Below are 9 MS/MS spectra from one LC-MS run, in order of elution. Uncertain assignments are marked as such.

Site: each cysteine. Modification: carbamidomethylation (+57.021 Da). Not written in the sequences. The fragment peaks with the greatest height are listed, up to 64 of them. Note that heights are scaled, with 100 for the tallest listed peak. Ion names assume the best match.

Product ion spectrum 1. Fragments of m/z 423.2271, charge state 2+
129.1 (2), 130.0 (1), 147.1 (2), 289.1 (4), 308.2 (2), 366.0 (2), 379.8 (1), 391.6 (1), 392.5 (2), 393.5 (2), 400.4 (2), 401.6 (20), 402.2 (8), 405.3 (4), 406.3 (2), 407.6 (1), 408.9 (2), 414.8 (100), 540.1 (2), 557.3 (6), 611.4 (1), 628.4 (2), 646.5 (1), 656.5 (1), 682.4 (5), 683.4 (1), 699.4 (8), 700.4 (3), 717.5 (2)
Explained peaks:
| m/z | ion |
|---|---|
| 147.1 | y1 |
| 289.1 | y3 |
| 557.3 | b4 |
| 682.4 | b6-NH3 |
| 683.4 | b6-NH3 isotope |
| 699.4 | b6 |
| 700.4 | b6 isotope |
Shortlist: {"[+43.0058]-RVEEAAK": "90%"}
Mods: carbamylation on the N-terminus
Theoretical neutral mass: 844.4403 Da
Share of listed intensity explained: 15%
Bonds covered: 2 of 6
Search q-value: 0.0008
From protein: Oligosaccharides import ATP-binding protein MsmX (msmX, P94360)

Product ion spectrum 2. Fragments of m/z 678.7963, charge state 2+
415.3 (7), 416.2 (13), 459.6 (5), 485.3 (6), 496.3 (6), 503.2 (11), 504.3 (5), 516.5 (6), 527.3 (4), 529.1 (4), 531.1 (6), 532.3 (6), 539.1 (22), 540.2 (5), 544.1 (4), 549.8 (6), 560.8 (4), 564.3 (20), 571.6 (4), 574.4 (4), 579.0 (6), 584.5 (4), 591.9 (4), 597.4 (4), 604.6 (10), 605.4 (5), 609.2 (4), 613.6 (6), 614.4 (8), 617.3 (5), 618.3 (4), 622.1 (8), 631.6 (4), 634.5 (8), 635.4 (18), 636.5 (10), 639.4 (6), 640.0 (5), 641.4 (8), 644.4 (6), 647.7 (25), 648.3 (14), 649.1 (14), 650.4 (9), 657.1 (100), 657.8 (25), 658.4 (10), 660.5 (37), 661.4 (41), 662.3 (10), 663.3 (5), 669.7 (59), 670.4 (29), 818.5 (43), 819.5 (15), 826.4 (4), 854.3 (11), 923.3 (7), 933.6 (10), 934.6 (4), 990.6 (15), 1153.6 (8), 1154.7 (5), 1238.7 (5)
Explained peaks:
| m/z | ion |
|---|---|
| 416.2 | y4 |
| 485.3 | y5-H2O |
| 503.2 | y5 |
| 504.3 | y5 isotope |
| 539.1 | b5 |
| 540.2 | b5 isotope |
| 564.3 | y11^2 |
| 650.4 | y6 |
| 669.7 | prec-H2O^2 |
| 818.5 | y8 |
| 819.5 | y8 isotope |
| 826.4 | a8 |
| 854.3 | b8 |
| 923.3 | b9-H2O |
| 933.6 | y9 |
| 934.6 | y9 isotope |
| 990.6 | y10 |
| 1153.6 | b11 |
| 1154.7 | b11 isotope |
Shortlist: {"[+43.0058]-ADHGDPAFSPDGK": "75%", "another sequence or form": "25%"}

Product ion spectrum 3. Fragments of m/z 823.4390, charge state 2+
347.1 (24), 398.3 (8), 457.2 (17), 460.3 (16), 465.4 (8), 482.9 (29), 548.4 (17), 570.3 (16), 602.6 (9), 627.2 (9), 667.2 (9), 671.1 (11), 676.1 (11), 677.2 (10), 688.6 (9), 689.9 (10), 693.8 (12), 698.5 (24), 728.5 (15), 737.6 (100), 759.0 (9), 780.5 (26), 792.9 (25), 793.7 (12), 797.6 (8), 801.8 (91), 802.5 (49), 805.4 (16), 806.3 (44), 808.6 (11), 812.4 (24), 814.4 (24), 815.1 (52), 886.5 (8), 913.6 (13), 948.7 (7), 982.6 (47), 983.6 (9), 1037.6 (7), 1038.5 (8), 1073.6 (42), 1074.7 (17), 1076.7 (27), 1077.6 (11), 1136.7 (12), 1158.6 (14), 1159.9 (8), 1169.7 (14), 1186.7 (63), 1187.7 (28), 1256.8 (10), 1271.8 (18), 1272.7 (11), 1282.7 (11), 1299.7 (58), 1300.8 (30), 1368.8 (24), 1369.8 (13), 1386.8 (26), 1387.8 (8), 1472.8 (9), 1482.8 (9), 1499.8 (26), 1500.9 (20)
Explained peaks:
| m/z | ion |
|---|---|
| 460.3 | y4 |
| 570.3 | b5 |
| 698.5 | b7 |
| 737.6 | y14^2 |
| 812.4 | b8 |
| 814.4 | prec-H2O^2 |
| 913.6 | b9 |
| 948.7 | y8 |
| 1073.6 | b10 |
| 1074.7 | b10 isotope |
| 1076.7 | y10 |
| 1077.6 | y10 isotope |
| 1158.6 | a11 |
| 1169.7 | b11-NH3 |
| 1186.7 | b11 |
| 1187.7 | b11 isotope |
| 1282.7 | b12-NH3 |
| 1299.7 | b12 |
| 1300.8 | b12 isotope |
| 1368.8 | b13-H2O |
| 1386.8 | b13 |
| 1387.8 | b13 isotope |
| 1482.8 | b14-NH3 |
| 1499.8 | b14 |
| 1500.9 | b14 isotope |
Shortlist: {"[+43.0058]-EVAARGANTCIISLK": "85%", "another sequence or form": "15%"}
Mods: carbamylation on the N-terminus
Theoretical neutral mass: 1644.8617 Da
Share of listed intensity explained: 48%
Bonds covered: 10 of 14
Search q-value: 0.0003
From protein: Glutamine--fructose-6-phosphate aminotransferase [isomerizing] (glmS, P0CI73)

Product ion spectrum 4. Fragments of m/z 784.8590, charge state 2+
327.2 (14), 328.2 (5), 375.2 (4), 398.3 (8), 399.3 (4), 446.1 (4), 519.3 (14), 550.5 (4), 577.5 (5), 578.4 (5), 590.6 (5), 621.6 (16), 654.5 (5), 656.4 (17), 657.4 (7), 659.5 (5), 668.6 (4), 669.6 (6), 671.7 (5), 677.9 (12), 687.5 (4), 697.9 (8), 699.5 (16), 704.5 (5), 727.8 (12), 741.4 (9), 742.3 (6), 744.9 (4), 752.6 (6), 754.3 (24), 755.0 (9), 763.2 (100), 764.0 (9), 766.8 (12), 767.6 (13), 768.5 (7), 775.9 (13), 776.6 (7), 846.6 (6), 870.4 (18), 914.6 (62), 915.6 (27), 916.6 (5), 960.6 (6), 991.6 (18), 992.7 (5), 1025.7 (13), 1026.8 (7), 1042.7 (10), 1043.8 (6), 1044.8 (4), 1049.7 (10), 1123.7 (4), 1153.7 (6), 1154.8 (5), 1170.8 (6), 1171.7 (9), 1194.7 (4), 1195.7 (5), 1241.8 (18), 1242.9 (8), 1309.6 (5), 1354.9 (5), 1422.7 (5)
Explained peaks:
| m/z | ion |
|---|---|
| 375.2 | b3 |
| 446.1 | b4 |
| 697.9 | y12^2 |
| 699.5 | y6 |
| 775.9 | prec-H2O^2 |
| 846.6 | y7 |
| 870.4 | b7 |
| 960.6 | y8 |
| 1123.7 | y9 |
| 1194.7 | y10 |
| 1309.6 | b11 |
| 1422.7 | b12 |
Shortlist: {"[+43.0058]-MAEAYNM[+15.9949]PVENIK": "40%", "another sequence or form": "60%"}

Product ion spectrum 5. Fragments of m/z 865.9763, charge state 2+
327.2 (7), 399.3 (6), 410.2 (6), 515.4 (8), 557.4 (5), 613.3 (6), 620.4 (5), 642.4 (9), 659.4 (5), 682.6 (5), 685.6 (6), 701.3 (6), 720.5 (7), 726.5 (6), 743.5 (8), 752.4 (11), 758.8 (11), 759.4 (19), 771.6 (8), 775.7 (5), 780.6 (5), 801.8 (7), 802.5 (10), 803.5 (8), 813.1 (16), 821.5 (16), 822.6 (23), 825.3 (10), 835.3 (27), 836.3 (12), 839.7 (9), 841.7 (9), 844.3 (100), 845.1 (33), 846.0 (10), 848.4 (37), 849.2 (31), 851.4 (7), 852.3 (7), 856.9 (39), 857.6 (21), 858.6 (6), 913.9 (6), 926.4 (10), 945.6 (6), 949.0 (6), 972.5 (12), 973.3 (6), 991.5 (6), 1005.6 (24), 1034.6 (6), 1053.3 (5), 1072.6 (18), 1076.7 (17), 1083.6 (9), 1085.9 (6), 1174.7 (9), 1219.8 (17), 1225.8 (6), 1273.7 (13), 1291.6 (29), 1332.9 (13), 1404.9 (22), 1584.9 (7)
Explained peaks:
| m/z | ion |
|---|---|
| 399.3 | b3 |
| 557.4 | y5 |
| 642.4 | b5-NH3 |
| 659.4 | b5 |
| 758.8 | y7 |
| 841.7 | b7-H2O |
| 856.9 | prec-H2O^2 |
| 945.6 | a8 |
| 1072.6 | y10 |
| 1174.7 | b10 |
| 1219.8 | y11 |
| 1332.9 | y12 |
| 1584.9 | b14 |
Shortlist: {"[+43.0058]-NLKIFSLNSNPELAK": "50%", "NLK[+43.0058]IFSLNSNPELAK": "35%", "another sequence or form": "15%"}
From protein: Ribose-phosphate pyrophosphokinase (prs, P14193)

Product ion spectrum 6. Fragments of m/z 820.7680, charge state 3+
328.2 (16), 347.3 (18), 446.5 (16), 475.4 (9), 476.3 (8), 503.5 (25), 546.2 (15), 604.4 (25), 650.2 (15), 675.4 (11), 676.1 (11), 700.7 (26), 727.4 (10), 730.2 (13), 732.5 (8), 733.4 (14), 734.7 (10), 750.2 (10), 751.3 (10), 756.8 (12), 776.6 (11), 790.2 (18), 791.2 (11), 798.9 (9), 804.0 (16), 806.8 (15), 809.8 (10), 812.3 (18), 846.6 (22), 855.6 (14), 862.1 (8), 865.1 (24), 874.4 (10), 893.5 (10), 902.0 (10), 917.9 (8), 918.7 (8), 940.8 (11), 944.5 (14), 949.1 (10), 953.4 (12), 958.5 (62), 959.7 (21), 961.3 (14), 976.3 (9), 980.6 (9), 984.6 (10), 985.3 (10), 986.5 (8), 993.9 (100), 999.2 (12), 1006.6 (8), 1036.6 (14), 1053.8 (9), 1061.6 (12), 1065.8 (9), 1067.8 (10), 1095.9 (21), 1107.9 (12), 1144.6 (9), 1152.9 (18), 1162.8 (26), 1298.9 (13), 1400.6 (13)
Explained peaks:
| m/z | ion |
|---|---|
| 328.2 | b3 |
| 347.3 | y3 |
| 446.5 | y4 |
| 475.4 | b4 |
| 503.5 | y5 |
| 546.2 | b5 |
| 604.4 | y6 |
| 650.2 | y12^2 |
| 675.4 | b6 |
| 700.7 | y13^2 |
| 732.5 | b7 |
| 733.4 | y7 |
| 750.2 | y14^2 |
| 846.6 | y8 |
| 893.5 | y17^2 |
| 944.5 | b9-H2O |
| 958.5 | y18^2 |
| 993.9 | y19^2 |
| 999.2 | b19-H2O^2 |
| 1061.6 | b10 |
| 1095.9 | y21^2 |
| 1152.9 | y22^2 |
| 1162.8 | b11 |
| 1298.9 | y12 |
Shortlist: {"[+43.0058]-LNGFAEGTEVTPELLLETGVISK": "80%", "another sequence or form": "20%"}

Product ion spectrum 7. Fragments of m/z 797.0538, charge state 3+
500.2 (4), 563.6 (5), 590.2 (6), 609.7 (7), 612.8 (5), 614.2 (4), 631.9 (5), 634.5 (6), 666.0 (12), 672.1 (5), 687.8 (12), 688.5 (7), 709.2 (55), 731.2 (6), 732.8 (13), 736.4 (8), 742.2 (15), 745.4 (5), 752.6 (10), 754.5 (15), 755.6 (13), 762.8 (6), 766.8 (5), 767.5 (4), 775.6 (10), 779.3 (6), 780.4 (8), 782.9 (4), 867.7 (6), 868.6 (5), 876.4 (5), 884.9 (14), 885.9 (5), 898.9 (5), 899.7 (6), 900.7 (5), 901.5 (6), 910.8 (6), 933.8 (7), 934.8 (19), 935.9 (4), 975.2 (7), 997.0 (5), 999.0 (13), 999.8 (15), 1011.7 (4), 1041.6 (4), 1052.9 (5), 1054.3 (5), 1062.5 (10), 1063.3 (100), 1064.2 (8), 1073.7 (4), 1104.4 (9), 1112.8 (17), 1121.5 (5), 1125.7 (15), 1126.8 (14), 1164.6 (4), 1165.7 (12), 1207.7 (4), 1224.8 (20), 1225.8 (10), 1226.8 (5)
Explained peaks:
| m/z | ion |
|---|---|
| 736.4 | y7 |
| 1063.3 | b20^2 |
| 1112.8 | b10 |
Shortlist: {"IENQEGVDNIDAILEVSDGLM[+15.9949]V": "45%", "another sequence or form": "55%"}

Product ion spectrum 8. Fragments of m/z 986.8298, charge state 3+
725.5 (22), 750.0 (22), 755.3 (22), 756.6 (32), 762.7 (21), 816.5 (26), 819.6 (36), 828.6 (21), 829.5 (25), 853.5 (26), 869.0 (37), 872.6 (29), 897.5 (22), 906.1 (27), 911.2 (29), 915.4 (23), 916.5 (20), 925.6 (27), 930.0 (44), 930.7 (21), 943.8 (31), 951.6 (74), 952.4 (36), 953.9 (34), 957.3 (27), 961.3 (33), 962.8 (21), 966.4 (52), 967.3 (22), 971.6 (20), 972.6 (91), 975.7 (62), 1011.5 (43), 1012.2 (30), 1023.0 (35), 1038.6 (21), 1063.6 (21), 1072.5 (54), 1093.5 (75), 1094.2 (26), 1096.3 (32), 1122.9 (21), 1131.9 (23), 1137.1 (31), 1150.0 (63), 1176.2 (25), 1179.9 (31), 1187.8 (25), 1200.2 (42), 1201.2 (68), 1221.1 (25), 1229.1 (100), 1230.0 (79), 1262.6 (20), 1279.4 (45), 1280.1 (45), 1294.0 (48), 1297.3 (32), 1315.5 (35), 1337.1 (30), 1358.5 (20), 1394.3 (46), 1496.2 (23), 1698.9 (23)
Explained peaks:
| m/z | ion |
|---|---|
| 816.5 | y14-H2O^2 |
| 819.6 | y22^3 |
| 829.5 | y7 |
| 869.0 | y15^2 |
| 897.5 | y16^2 |
| 906.1 | b25^3 |
| 925.6 | y8-NH3 |
| 953.9 | y17^2 |
| 1011.5 | y18^2 |
| 1093.5 | y19^2 |
| 1150.0 | y20^2 |
| 1200.2 | y21^2 |
| 1229.1 | y22^2 |
| 1279.4 | y23^2 |
| 1358.5 | b25^2 |
Shortlist: {"[+43.0058]-EGTATGTLYDLGSHIIDQTLHLFGMPK": "30%", "another sequence or form": "70%"}

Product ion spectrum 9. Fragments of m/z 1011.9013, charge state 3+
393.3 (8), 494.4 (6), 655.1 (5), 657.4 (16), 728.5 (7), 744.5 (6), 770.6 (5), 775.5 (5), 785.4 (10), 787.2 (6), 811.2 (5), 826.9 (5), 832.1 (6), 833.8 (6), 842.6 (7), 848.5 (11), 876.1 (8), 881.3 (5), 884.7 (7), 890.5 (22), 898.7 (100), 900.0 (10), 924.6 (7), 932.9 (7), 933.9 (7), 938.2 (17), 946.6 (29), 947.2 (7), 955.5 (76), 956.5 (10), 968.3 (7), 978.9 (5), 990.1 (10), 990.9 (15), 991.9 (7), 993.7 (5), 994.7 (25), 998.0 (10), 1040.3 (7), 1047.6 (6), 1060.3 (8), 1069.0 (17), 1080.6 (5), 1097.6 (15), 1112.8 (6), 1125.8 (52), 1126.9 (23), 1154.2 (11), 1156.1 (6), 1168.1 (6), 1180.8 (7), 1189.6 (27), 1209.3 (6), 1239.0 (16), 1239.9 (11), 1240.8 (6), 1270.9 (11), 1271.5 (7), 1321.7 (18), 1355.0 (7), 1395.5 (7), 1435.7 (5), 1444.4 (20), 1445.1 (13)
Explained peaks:
| m/z | ion |
|---|---|
| 393.3 | y3 |
| 494.4 | y4 |
| 657.4 | y5 |
| 728.5 | y6 |
| 842.6 | b8 |
| 898.7 | y8 or b16^2 |
| 994.7 | y10-H2O |
| 1069.0 | b20^2 or b10 |
| 1097.6 | b21^2 |
| 1125.8 | y11 |
| 1126.9 | y11 isotope |
| 1189.6 | b23^2 |
| 1239.0 | y12 |
| 1239.9 | y12 isotope |
| 1270.9 | b24^2 |
| 1321.7 | b25^2 |
| 1355.0 | b12 |
| 1444.4 | b27^2 |
Shortlist: {"DKIGVIESLLDK[+43.0058]VDNLIIGGGLAYTFVK": "75%", "[+43.0058]-DKIGVIESLLDKVDNLIIGGGLAYTFVK": "10%", "DK[+43.0058]IGVIESLLDKVDNLIIGGGLAYTFVK": "5%"}
From protein: Phosphoglycerate kinase (pgk, P40924)

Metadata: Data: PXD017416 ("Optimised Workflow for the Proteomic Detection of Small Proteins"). Sample origin: Bacillus subtilis subsp. subtilis str. 168. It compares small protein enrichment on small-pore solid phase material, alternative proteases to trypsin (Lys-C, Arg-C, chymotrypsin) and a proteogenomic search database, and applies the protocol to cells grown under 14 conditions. Sample details: strain: 168 trp+; material: cells; extract: Lys-C digest; method: LTQ Orbitrap Elite, CID. Cleavage enzyme: trypsin. Fragmentation was carried out by CID. Fragments were measured at unit resolution, so match them within 0.5 m/z.